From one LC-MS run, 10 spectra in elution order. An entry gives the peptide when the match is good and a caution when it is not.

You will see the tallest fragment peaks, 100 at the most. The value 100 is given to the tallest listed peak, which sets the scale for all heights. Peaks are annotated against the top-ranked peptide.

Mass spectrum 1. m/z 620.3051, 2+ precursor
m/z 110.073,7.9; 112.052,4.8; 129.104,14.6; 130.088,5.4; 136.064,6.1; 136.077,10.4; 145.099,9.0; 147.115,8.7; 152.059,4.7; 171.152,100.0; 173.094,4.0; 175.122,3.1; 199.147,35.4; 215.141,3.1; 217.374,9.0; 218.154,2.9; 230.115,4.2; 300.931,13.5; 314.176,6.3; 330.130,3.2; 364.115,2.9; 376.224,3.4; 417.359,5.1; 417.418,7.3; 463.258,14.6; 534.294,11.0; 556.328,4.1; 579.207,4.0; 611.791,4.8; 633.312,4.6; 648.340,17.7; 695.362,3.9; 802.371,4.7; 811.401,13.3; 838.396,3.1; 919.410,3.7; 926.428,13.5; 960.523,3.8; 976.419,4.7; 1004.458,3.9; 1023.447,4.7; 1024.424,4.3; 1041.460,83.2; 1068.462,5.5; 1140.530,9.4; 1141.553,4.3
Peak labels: 129.104 -> y1-H2O, 130.088 -> y1-NH3, 136.077 -> Imm-Y, 147.115 -> y1, 171.152 -> a2, 199.147 -> b2, 230.115 -> internal QT, 314.176 -> b3, 376.224 -> y3, 463.258 -> y4, 534.294 -> y5, 611.791 -> precursor-NH3 2+, 648.340 -> y6, 811.401 -> y7, 926.428 -> y8, 1023.447 -> y9-H2O, 1024.424 -> y9-NH3, 1041.460 -> y9, 1140.530 -> y10
Suggested sequence: VVN[Deamidated]DYNASQTK (99%)
Modified residues: deamidation on N3 | Bonds covered: 9 of 10

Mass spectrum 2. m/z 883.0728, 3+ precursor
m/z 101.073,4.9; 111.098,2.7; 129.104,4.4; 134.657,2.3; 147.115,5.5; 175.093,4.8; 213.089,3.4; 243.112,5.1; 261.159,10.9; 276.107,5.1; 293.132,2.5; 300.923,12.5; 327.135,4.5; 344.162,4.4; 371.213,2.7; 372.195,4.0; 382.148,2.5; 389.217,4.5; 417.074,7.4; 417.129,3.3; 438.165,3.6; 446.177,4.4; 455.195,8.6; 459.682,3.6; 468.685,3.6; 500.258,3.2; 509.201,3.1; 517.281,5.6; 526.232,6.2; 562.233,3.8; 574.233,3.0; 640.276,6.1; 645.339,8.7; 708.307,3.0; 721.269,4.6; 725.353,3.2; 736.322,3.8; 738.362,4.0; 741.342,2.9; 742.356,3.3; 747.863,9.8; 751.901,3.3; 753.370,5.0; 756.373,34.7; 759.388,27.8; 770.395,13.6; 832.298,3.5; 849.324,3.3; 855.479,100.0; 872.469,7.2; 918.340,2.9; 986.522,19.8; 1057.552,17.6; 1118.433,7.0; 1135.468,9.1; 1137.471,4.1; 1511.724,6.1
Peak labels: 101.073 -> Imm-Q, 129.104 -> y1-H2O, 147.115 -> y1, 175.093 -> a2, 213.089 -> internal PD, 243.112 -> internal NQ, 261.159 -> y2, 276.107 -> internal QM[Oxidation], 327.135 -> internal PDN, 372.195 -> y3-NH3, 389.217 -> y3, 446.177 -> b4, 455.195 -> internal QPDN, 500.258 -> y4-NH3, 517.281 -> y4, 526.232 -> internal PDNQA, 574.233 -> b5, 640.276 -> internal PDNQAN, 645.339 -> y5, 721.269 -> b6, 742.356 -> y6-NH3, 747.863 -> y13-NH3 2+, 756.373 -> y13 2+, 759.388 -> y6, 832.298 -> b7-NH3, 849.324 -> b7, 872.469 -> y7, 986.522 -> y8, 1057.552 -> y9, 1118.433 -> b10-NH3, 1135.468 -> b10, 1511.724 -> y13
Suggested sequence: AMNEQM[Oxidation]QSAQPDNQANINQQQNK with an M+1 precursor (98%)
Modified residues: oxidation on M6 | Bonds covered: 14 of 22

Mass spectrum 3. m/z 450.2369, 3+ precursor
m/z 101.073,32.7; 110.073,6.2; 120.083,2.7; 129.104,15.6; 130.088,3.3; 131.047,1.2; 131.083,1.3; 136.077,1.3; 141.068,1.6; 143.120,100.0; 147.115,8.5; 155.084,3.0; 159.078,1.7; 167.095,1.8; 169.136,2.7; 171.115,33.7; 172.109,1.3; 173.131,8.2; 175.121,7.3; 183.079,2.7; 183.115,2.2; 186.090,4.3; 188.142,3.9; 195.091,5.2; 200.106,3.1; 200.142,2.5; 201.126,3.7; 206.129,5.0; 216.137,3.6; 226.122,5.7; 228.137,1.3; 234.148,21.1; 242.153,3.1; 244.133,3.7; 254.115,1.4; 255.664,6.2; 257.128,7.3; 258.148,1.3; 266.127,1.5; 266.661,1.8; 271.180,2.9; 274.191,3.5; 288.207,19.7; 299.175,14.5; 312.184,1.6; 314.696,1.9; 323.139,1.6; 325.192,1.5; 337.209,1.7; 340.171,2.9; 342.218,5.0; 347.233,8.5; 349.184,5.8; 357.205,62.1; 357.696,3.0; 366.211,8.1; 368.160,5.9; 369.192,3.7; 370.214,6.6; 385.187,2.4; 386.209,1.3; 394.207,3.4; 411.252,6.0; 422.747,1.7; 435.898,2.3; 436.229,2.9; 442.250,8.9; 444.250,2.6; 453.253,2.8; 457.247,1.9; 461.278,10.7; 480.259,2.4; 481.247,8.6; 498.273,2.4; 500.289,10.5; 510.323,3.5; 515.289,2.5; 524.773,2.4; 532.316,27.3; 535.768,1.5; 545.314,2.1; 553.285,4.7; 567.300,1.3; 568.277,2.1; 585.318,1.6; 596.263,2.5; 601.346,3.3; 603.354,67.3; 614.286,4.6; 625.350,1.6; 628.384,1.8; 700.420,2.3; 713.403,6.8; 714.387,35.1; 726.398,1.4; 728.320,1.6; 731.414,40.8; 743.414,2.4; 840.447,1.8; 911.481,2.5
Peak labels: 110.073 -> Imm-H, 131.047 -> b1, 175.121 -> y1, 206.129 -> y3 2+, 216.137 -> a2, 226.122 -> b2-H2O, 244.133 -> b2, 255.664 -> y4 2+, 274.191 -> y2, 369.192 -> y10 3+, 411.252 -> y3, 510.323 -> y4, 524.773 -> y9 2+, 553.285 -> y10 2+, 625.350 -> y5, 726.398 -> y6, 840.447 -> y7, 911.481 -> y8
Suggested sequence: [Carbamyl]-SIGHANTDVHVR (35%); none of these (65%)

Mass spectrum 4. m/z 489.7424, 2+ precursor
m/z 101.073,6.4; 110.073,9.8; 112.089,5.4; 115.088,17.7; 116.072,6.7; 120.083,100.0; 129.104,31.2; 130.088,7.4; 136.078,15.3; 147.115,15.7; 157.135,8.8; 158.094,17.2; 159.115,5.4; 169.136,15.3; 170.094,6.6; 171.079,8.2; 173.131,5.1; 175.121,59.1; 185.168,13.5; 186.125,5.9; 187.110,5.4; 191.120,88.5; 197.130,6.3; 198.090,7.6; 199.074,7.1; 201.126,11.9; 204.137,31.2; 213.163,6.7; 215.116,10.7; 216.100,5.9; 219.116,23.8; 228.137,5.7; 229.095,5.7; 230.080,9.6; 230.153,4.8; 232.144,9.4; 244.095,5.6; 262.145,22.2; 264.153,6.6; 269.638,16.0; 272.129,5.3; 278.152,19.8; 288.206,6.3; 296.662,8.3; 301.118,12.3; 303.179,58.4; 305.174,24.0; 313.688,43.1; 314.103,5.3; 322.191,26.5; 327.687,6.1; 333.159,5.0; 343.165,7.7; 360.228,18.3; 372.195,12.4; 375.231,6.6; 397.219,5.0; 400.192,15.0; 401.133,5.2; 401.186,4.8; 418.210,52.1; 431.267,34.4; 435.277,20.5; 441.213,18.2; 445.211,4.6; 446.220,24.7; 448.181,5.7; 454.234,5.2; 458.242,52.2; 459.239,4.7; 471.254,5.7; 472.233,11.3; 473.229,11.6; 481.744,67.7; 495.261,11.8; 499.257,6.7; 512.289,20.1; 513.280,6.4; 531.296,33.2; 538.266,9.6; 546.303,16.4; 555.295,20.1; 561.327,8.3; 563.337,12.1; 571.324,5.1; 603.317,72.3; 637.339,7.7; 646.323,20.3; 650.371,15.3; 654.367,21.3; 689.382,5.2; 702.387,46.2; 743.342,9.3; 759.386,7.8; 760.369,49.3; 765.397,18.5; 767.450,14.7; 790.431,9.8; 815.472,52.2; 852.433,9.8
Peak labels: 112.089 -> Imm-R-NH3, 120.083 -> Imm-F, 158.094 -> y1-NH3, 175.121 -> y1, 191.120 -> a2, 215.116 -> y2-NH3, 219.116 -> b2, 232.144 -> y2, 244.095 -> internal N[Deamidated]AG, 303.179 -> y3, 333.159 -> b3, 343.165 -> internal NDL, 401.186 -> y4-NH3, 418.210 -> y4, 531.296 -> y5, 646.323 -> y6, 743.342 -> y7-NH3, 760.369 -> y7
Suggested sequence: AFNDLN[Deamidated]AGR (99%)
Modified residues: deamidation on N6 | Bonds covered: 7 of 8

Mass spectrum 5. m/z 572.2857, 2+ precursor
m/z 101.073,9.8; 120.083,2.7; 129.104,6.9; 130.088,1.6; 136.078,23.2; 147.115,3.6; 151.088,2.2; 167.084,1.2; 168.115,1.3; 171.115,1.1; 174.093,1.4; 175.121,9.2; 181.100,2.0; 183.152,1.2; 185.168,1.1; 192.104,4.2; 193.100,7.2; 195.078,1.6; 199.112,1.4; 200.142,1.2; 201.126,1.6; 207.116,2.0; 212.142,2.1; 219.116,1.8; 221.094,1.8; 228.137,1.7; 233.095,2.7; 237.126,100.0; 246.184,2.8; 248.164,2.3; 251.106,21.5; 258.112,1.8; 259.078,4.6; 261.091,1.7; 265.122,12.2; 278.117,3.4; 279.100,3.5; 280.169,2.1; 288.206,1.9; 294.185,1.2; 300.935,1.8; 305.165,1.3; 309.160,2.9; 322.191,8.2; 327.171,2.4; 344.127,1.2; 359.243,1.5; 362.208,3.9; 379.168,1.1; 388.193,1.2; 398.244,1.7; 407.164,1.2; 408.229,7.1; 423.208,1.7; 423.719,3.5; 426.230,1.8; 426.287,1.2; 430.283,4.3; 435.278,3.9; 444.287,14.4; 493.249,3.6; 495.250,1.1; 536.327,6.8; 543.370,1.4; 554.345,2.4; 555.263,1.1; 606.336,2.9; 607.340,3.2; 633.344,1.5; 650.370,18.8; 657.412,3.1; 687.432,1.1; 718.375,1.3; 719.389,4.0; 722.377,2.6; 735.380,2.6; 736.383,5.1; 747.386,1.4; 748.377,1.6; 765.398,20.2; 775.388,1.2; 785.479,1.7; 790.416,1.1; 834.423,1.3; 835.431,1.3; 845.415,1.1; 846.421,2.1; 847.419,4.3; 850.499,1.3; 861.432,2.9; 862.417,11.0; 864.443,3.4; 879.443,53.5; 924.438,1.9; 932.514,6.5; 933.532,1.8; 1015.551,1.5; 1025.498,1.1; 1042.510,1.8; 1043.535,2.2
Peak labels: 120.083 -> Imm-F, 136.078 -> Imm-Y, 175.121 -> y1, 237.126 -> a2, 265.122 -> b2, 278.117 -> internal YN, 305.165 -> y2-NH3, 322.191 -> y2, 344.127 -> internal NN[Deamidated]N, 379.168 -> b3, 435.278 -> y3, 536.327 -> y4, 633.344 -> y5-NH3, 650.370 -> y5, 747.386 -> y6-H2O, 748.377 -> y6-NH3, 765.398 -> y6, 861.432 -> y7-H2O, 862.417 -> y7-NH3, 879.443 -> y7, 1042.510 -> y8
Suggested sequence: TYNN[Deamidated]NTIFR (99%)
Modified residues: deamidation on N4 | Bonds covered: 8 of 8

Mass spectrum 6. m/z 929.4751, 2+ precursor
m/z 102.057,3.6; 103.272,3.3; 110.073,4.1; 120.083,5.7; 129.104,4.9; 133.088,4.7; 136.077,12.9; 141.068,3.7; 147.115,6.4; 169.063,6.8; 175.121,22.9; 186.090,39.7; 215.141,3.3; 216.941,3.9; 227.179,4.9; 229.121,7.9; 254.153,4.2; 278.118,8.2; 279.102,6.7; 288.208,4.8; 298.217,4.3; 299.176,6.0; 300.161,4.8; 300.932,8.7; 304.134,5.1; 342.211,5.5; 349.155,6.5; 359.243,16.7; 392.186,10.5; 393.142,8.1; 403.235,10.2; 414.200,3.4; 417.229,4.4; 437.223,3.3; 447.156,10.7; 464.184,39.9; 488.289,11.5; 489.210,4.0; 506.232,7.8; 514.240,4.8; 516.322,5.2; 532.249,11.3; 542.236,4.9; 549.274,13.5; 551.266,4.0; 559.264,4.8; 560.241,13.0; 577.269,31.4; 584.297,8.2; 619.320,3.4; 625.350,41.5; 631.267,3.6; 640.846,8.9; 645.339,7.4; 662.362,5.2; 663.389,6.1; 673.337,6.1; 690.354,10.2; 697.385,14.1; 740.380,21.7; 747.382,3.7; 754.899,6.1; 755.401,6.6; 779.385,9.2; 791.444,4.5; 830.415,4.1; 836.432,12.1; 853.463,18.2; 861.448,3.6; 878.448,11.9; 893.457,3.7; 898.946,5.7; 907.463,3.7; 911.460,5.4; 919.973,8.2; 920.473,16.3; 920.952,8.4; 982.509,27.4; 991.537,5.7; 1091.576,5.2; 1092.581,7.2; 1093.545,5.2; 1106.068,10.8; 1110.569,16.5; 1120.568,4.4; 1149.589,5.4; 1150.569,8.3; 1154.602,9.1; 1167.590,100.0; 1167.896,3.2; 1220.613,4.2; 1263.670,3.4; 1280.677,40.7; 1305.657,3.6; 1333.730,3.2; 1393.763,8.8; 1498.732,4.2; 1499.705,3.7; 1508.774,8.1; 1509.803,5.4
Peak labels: 102.057 -> Imm-E, 110.073 -> Imm-H, 136.077 -> Imm-Y, 169.063 -> b2-NH3, 175.121 -> y1, 186.090 -> b2, 227.179 -> internal LL, 229.121 -> internal DL, 278.118 -> internal NY, 279.102 -> internal YD, 288.208 -> y2, 299.176 -> internal LGQ, 349.155 -> b3, 359.243 -> y3, 392.186 -> internal YDL, 447.156 -> b4-NH3, 464.184 -> b4, 488.289 -> y4, 506.232 -> internal NYDL, 549.274 -> a5, 559.264 -> b5-H2O, 560.241 -> b5-NH3, 577.269 -> b5, 584.297 -> y10 2+, 625.350 -> y5, 640.846 -> y11 2+, 662.362 -> a6, 690.354 -> b6, 697.385 -> y12 2+, 740.380 -> y6, 747.382 -> b7, 754.899 -> y13 2+, 755.401 -> y13 2+ isotope, 836.432 -> y14 2+, 853.463 -> y7, 893.457 -> y15 2+, 919.973 -> precursor-H2O 2+, 920.473 -> precursor-H2O 2+ isotope, 982.509 -> y8, 1093.545 -> y9-NH3, 1110.569 -> y9, 1149.589 -> y10-H2O, 1150.569 -> y10-NH3, 1167.590 -> y10, 1280.677 -> y11, 1393.763 -> y12
Suggested sequence: ANYDLLGQEIDHEAIR with an M+1 precursor (99%)
Modified residues: none | Bonds covered: 15 of 15

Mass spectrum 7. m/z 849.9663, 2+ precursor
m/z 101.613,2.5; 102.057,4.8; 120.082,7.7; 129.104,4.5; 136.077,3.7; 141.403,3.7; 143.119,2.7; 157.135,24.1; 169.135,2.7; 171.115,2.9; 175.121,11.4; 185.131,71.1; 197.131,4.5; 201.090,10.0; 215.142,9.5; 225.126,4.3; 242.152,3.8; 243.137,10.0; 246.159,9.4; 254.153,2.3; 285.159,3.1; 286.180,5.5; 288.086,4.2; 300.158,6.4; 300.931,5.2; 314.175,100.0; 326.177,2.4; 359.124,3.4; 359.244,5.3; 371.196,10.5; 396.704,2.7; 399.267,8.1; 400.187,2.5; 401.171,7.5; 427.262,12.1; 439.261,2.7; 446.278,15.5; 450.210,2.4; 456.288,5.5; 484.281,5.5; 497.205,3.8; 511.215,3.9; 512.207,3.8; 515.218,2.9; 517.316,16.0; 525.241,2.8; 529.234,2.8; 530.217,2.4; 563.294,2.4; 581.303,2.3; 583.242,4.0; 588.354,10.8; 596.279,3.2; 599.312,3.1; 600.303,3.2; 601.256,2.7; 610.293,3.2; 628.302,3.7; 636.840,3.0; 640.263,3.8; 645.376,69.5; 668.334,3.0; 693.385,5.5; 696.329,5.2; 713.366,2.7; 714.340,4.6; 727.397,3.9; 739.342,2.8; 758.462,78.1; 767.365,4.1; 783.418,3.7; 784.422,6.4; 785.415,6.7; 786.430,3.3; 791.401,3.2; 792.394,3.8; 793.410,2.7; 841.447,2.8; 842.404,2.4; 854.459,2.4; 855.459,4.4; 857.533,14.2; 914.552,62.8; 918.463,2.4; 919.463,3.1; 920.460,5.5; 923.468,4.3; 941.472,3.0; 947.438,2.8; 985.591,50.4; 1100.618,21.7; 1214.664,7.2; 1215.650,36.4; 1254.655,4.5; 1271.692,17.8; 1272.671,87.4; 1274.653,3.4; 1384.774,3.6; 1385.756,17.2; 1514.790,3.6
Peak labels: 102.057 -> Imm-E, 143.119 -> internal LG-CO, 157.135 -> a2, 171.115 -> internal LG, 175.121 -> y1, 185.131 -> b2, 201.090 -> internal AE, 215.142 -> internal EL-CO, 225.126 -> internal EL-H2O, 242.152 -> internal IGA, 243.137 -> internal EL, 246.159 -> y2, 286.180 -> a3, 288.086 -> internal GN[Deamidated]D, 300.158 -> internal ELG, 314.175 -> b3, 359.124 -> internal GN[Deamidated]DA, 359.244 -> y3, 371.196 -> internal AELG, 399.267 -> a4, 401.171 -> internal LGN[Deamidated]D, 427.262 -> b4, 446.278 -> y4, 456.288 -> a5, 484.281 -> b5, 517.316 -> y5, 581.303 -> b6-H2O, 588.354 -> y6, 599.312 -> b6, 636.840 -> y14 2+, 645.376 -> y7, 693.385 -> y15 2+, 696.329 -> b7-H2O, 714.340 -> b7, 758.462 -> y8, 767.365 -> b8-H2O, 784.422 -> y17-H2O 2+, 841.447 -> precursor-NH3 2+, 842.404 -> b9, 857.533 -> y9, 914.552 -> y10, 941.472 -> b10, 985.591 -> y11, 1100.618 -> y12, 1215.650 -> y13, 1254.655 -> y14-H2O, 1272.671 -> y14, 1385.756 -> y15, 1514.790 -> y16
Suggested sequence: LAELGN[Deamidated]DAGVIGAASLAR (99%)
Modified residues: deamidation on N6 | Bonds covered: 16 of 17

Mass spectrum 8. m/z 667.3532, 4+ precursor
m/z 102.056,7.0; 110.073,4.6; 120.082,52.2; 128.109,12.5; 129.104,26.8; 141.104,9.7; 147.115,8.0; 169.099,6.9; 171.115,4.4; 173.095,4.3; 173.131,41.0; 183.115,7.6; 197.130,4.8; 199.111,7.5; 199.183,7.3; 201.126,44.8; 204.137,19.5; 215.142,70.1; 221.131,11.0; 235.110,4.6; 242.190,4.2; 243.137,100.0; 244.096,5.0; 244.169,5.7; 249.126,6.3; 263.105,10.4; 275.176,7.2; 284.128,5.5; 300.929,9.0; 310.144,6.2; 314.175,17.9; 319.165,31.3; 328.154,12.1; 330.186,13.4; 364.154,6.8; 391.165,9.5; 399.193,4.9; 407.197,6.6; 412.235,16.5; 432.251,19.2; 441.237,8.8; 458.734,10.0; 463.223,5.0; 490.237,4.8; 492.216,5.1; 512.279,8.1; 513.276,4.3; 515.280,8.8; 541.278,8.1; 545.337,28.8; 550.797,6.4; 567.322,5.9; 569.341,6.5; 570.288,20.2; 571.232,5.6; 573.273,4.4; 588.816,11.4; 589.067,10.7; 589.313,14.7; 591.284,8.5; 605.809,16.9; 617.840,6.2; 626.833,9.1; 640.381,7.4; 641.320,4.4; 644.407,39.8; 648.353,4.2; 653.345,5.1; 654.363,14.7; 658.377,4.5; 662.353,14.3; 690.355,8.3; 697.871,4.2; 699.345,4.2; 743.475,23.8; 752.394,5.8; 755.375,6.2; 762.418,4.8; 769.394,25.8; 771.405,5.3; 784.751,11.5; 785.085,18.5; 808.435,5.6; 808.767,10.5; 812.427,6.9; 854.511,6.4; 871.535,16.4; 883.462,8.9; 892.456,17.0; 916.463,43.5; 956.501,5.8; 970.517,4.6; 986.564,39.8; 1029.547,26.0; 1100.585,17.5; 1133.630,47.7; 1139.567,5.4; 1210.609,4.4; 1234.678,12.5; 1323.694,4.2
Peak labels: 102.056 -> Imm-E, 110.073 -> Imm-H, 120.082 -> Imm-F, 129.104 -> y1-H2O, 147.115 -> y1, 215.142 -> a2, 243.137 -> b2, 275.176 -> y2, 284.128 -> internal PGE, 310.144 -> internal PTE-H2O, 314.175 -> b3, 328.154 -> internal PTE, 399.193 -> internal EAPT, 412.235 -> y3, 441.237 -> internal PTEI, 458.734 -> y7 2+, 512.279 -> b5, 515.280 -> y8 2+, 541.278 -> y4, 550.797 -> y9 2+, 588.816 -> y21 4+, 589.067 -> y21 4+ isotope, 589.313 -> y21 4+ 2nd isotope, 641.320 -> b6, 654.363 -> y5, 752.394 -> y20 3+, 769.394 -> y6, 784.751 -> y21 3+, 785.085 -> y21 3+ isotope, 808.435 -> y22 3+, 808.767 -> y22 3+ isotope, 892.456 -> y16 2+, 916.463 -> y7, 956.501 -> y17 2+, 1029.547 -> y8, 1100.585 -> y9
Suggested sequence: LEAPTEIKPGETADLALFDLEHQK with an M+1 precursor (90%)
Modified residues: none | Bonds covered: 16 of 23

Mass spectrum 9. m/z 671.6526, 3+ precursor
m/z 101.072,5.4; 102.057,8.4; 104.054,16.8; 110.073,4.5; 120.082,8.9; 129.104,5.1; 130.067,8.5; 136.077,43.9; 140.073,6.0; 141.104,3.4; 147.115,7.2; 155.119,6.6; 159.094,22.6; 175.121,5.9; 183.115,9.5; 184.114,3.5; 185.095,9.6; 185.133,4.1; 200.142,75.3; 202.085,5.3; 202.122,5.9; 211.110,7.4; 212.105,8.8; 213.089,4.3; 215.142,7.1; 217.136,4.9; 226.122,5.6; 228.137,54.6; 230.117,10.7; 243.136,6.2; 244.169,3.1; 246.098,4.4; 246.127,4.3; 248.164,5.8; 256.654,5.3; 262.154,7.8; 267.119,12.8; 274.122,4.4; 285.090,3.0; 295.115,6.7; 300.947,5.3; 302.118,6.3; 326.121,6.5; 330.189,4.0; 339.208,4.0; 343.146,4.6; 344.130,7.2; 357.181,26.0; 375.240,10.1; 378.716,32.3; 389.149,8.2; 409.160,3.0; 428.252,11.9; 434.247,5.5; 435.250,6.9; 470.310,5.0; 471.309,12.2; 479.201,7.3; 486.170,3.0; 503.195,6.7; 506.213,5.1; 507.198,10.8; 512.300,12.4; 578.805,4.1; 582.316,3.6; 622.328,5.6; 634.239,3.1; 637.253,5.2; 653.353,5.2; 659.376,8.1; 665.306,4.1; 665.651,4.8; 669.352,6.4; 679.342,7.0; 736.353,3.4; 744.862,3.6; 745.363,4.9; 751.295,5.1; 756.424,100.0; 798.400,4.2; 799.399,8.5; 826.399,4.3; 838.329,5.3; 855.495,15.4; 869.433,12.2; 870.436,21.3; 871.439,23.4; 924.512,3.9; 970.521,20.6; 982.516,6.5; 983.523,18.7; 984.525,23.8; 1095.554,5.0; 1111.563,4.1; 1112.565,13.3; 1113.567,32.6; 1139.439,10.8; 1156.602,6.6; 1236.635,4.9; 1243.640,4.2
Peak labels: 101.072 -> a1, 104.054 -> Imm-M, 110.073 -> Imm-H, 120.082 -> Imm-F, 136.077 -> Imm-Y, 159.094 -> Imm-W, 175.121 -> y1, 202.085 -> internal NS, 202.122 -> a2, 212.105 -> b2-H2O, 213.089 -> b2-NH3, 230.117 -> b2, 246.127 -> internal SW-CO, 256.654 -> y4 2+, 262.154 -> y2, 267.119 -> internal MY-CO, 274.122 -> internal SW, 295.115 -> internal MY, 302.118 -> internal WD, 330.189 -> y5 2+, 343.146 -> b3-H2O, 344.130 -> b3-NH3, 375.240 -> y3, 378.716 -> y6 2+, 389.149 -> internal SWD, 409.160 -> internal YMN, 428.252 -> y7 2+, 503.195 -> internal NSWD, 506.213 -> b4-H2O, 507.198 -> b4-NH3, 512.300 -> y4, 578.805 -> y9 2+, 622.328 -> y10 2+, 637.253 -> b5-H2O, 659.376 -> y5, 679.342 -> y11 2+, 736.353 -> y12-NH3 2+, 744.862 -> y12 2+, 745.363 -> y12 2+ isotope, 751.295 -> b6-H2O, 756.424 -> y6, 826.399 -> y13 2+, 838.329 -> b7-H2O, 855.495 -> y7, 970.521 -> y8, 1139.439 -> b9-H2O, 1156.602 -> y9, 1243.640 -> y10
Suggested sequence: QTMYMNSWDVPFHLSR with an M+1 precursor (99%)
Modified residues: none | Bonds covered: 14 of 15 | Organism: Leuconostoc gelidum

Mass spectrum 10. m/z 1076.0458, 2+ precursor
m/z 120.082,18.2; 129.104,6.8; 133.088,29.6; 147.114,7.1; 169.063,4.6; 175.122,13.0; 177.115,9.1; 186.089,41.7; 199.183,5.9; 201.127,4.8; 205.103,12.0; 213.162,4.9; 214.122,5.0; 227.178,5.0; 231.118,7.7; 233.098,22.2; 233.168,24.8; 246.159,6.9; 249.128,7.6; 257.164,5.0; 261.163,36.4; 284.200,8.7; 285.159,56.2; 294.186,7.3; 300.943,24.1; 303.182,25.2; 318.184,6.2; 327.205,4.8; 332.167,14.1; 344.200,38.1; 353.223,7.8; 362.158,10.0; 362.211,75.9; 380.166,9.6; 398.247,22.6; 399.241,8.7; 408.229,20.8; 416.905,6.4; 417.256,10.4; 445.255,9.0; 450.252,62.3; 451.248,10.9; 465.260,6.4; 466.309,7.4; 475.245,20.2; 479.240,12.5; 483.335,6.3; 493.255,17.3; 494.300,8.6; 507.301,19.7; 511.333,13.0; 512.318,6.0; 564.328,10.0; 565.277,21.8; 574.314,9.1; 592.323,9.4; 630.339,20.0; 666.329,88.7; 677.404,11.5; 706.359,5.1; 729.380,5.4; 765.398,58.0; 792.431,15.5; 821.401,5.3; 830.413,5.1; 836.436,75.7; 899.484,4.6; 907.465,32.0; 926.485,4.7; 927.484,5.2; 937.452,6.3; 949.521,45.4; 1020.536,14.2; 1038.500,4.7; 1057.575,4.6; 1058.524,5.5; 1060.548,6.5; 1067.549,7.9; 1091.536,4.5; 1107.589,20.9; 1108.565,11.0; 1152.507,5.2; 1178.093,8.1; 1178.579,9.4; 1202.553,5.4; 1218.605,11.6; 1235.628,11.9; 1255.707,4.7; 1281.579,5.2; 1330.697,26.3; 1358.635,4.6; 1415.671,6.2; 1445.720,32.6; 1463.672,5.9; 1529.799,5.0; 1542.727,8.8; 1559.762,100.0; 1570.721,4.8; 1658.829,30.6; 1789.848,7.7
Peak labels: 120.082 -> Imm-F, 175.122 -> y1, 201.127 -> internal VT, 205.103 -> internal TM-CO, 214.122 -> internal VN, 231.118 -> internal MV, 233.098 -> internal TM, 233.168 -> a2, 246.159 -> y2, 249.128 -> internal FT, 261.163 -> b2, 284.200 -> internal LAV, 303.182 -> y3, 332.167 -> internal TMV, 344.200 -> b3-H2O, 362.158 -> internal FTM-H2O, 362.211 -> b3, 380.166 -> internal FTM, 450.252 -> y4, 465.260 -> a4, 475.245 -> b4-H2O, 479.240 -> internal FTMV, 493.255 -> b4, 564.328 -> a5, 565.277 -> y5, 574.314 -> b5-H2O, 592.323 -> b5, 666.329 -> y6, 765.398 -> y7, 821.401 -> b7, 836.436 -> y8, 937.452 -> y18-NH3 2+, 949.521 -> y9, 1060.548 -> y10, 1091.536 -> b10, 1202.553 -> b11, 1330.697 -> y13, 1445.720 -> y14, 1542.727 -> y15-NH3, 1559.762 -> y15, 1658.829 -> y16
Suggested sequence: LFTMVNDNGVQ[Ammonia-loss]LAVTDFGAR (65%); LFTMVNDN[Ammonia-loss]GVQLAVTDFGAR (20%)
These differ only in where the modification sits.

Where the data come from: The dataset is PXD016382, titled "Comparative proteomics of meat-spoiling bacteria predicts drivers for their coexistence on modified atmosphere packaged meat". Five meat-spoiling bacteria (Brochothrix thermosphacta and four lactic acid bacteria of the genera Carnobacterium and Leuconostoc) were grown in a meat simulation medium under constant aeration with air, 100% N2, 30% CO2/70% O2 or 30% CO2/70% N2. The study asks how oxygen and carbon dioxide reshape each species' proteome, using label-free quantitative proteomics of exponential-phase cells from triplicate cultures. Enzyme: trypsin. Instrument: Q Exactive HF-X; fragmentation: HCD.